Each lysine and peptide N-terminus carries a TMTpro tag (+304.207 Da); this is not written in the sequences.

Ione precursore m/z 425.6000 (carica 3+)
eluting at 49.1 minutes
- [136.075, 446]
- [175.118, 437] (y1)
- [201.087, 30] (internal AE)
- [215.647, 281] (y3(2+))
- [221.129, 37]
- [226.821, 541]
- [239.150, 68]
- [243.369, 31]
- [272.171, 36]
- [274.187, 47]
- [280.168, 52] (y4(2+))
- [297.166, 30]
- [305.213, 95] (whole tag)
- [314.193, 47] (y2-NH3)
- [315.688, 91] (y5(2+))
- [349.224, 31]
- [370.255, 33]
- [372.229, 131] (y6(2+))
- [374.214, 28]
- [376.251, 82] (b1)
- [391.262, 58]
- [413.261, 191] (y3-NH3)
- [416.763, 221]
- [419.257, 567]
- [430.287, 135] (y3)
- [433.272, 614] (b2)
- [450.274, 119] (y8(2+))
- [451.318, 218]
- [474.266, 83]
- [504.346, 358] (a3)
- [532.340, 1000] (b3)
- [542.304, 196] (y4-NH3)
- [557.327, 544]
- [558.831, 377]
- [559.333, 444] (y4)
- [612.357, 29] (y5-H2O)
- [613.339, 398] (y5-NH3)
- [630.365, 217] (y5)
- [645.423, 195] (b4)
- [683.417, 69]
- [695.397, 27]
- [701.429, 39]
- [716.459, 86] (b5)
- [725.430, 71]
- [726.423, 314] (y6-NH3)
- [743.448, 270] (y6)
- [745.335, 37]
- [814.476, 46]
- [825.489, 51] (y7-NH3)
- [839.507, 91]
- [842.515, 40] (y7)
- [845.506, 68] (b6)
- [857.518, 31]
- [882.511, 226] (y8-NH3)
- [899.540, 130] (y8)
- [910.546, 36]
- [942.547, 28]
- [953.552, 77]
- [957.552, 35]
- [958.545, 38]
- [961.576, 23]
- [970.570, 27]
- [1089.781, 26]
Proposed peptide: AGVLAEVRR
ID confidence: very high
Mods: only the fixed ones
Elemental formula: C49[13C]7H100N16[15N]2O15
Error: -0.7 ppm
Matched intensity: 61%
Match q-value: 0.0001
Neutral mass: 1273.778 Da

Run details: Proteins were cut into peptides with trypsin. Instrument = Orbitrap Fusion Lumos.